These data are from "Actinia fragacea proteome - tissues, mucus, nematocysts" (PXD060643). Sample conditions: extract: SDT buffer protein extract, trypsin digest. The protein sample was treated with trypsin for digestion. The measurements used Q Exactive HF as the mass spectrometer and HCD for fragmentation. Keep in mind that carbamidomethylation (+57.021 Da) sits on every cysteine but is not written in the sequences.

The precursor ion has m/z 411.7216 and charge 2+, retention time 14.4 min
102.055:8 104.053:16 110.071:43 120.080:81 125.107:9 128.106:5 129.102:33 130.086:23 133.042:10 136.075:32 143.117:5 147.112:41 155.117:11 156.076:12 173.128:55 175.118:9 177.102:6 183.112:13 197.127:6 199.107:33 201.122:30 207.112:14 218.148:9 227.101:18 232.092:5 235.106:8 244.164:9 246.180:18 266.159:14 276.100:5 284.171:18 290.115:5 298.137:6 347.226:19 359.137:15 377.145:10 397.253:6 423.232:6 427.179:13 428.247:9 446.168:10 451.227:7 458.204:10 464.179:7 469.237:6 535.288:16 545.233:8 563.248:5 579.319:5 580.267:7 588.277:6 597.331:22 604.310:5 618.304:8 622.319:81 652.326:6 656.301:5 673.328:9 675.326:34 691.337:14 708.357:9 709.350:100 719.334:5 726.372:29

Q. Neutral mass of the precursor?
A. Applying (m/z − 1.00728) × 2 yields 821.429 Da.

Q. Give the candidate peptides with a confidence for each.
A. LSSGMTVK
Reliability: 99%
Could also be: none in contention

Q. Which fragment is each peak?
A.
- y7, 709.350
- y6, 622.319
- a2, 173.128
- y1, 147.112
- y1-H2O, 129.102
- b2, 201.122
- y1-NH3, 130.086
- y3, 347.226
- y2, 246.180
- y5, 535.288
- Imm-M, 104.053
- y7-H2O, 691.337
- b2-H2O, 183.112
- b5-H2O, 458.204
- SGMT internal, 377.145
- SSG internal, 232.092
- GMT internal, 290.115
- SGM internal, 276.100
- y6-H2O, 604.310